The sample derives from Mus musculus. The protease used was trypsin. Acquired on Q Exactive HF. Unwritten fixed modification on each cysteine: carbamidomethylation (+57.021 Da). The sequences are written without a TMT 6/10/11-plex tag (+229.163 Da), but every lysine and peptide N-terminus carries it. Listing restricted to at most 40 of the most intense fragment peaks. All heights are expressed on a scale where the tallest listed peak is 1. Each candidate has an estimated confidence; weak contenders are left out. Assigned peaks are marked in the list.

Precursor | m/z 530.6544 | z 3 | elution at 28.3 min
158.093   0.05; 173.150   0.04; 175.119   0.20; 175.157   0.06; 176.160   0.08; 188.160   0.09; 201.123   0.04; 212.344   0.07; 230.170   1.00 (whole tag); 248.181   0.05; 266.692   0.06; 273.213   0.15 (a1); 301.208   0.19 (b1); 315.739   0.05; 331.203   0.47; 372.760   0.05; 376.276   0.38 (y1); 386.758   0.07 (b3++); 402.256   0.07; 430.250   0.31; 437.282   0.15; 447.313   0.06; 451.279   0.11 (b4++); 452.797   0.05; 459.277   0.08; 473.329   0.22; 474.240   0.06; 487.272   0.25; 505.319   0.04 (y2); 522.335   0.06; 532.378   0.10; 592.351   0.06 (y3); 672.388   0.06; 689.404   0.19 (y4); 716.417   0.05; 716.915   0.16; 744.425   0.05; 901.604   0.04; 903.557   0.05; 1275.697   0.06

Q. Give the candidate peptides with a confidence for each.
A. AKNEPSEK (high, 99%)

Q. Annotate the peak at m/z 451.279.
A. The annotation at m/z 451.279 is b4++, which stands for the first 4 residues (AKNE), charge 2+.